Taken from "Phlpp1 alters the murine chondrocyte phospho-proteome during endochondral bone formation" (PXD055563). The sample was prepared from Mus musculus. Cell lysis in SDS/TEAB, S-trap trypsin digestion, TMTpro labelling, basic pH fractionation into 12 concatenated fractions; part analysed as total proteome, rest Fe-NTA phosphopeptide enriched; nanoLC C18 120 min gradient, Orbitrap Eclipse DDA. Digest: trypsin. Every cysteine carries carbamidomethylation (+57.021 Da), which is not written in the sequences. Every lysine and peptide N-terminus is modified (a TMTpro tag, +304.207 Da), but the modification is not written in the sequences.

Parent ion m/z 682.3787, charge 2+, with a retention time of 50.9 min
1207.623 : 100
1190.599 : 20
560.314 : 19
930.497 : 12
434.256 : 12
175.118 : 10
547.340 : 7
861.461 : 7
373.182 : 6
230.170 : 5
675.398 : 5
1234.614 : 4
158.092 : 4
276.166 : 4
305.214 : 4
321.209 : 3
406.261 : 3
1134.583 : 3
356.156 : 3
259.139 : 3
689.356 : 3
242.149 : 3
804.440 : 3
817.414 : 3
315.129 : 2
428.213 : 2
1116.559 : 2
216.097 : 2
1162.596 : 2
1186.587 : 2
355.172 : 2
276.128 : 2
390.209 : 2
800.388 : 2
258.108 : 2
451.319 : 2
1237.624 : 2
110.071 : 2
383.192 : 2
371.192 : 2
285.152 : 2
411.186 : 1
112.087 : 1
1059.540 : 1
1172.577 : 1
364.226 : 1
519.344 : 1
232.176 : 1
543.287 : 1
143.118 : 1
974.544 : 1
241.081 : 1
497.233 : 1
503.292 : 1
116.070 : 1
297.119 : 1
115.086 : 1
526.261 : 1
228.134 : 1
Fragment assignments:
- y1, 175.118
- y2, 276.166
- y3, 390.209
- y4, 503.292
- y5, 560.314
- y6, 689.356
- y7, 817.414
- y8, 930.497
- b1, 434.256
- b2, 547.340
- b3, 675.398
- b4, 804.440
- b5, 861.461
- b6, 974.544
- y1-NH3, 158.092
- y2-NH3, 259.139
- y3-NH3, 373.182
- y5-NH3, 543.287
- y7-NH3, 800.388
- a1, 406.261
- a2, 519.344
- GLN internal, 285.152
- QEG-H2O internal, 297.119
- QEG internal, 315.129
- IQE internal, 371.192
- IQEG internal, 428.213
- imm. R-NH3, 112.087
- intact tag, 305.214
Candidate: EIQEGLNTR (confident)
Elemental formula: C51[13C]7H99N15[15N]2O20
Calculated mass: 1362.7428 Da
Error: +0.0 ppm
Bond coverage: 8 of 8
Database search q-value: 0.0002
Neutral mass: 1362.743 Da
Order taken from the database: none